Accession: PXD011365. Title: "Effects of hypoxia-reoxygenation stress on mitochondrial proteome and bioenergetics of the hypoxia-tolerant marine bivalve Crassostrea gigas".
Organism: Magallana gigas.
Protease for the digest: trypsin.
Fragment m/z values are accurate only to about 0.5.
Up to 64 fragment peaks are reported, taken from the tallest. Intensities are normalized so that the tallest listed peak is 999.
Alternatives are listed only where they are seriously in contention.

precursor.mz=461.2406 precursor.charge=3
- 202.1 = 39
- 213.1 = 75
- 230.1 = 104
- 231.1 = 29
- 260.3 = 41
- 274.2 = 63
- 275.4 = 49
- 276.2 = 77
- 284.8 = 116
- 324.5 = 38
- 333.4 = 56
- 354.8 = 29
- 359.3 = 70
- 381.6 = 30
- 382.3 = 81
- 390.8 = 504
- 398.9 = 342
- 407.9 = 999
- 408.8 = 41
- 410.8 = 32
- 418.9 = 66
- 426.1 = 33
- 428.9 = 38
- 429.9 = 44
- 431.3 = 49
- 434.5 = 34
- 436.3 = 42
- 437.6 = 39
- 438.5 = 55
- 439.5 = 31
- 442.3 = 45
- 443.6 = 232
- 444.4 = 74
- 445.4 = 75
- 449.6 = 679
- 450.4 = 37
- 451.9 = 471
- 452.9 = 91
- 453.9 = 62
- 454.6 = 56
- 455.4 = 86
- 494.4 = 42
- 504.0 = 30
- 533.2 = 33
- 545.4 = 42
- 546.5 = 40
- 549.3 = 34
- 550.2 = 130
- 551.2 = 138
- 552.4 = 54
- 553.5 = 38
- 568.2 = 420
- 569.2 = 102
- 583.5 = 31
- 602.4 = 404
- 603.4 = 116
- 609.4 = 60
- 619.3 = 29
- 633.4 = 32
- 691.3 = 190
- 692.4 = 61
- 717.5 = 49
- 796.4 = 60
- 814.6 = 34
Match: TQHSNPDGSVVIK
Reliability: very high
Other candidates: none found
Modified residues: none
Formula: C58H96N18O21
Mass error: +0.2 ppm
Share of listed intensity explained: 51%
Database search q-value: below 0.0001
Marked peaks: 407.9 [y8++] | 390.8 [b7++] | 568.2 [b5+] | 602.4 [y6+] | 398.9 [y8-H2O++] | 551.2 [b5-NH3+] | 550.2 [b5-H2O+] | 603.4 [y6+ isotope] | 284.8 [b5++] | 230.1 [b2+] | 569.2 [b5+ isotope] | 455.4 [parent-H2O+++] | 552.4 [b5-NH3+ isotope] | 717.5 [y7+] | 545.4 [y5+] | 260.3 [y2+] | 202.1 [a2+] | 814.6 [y8+]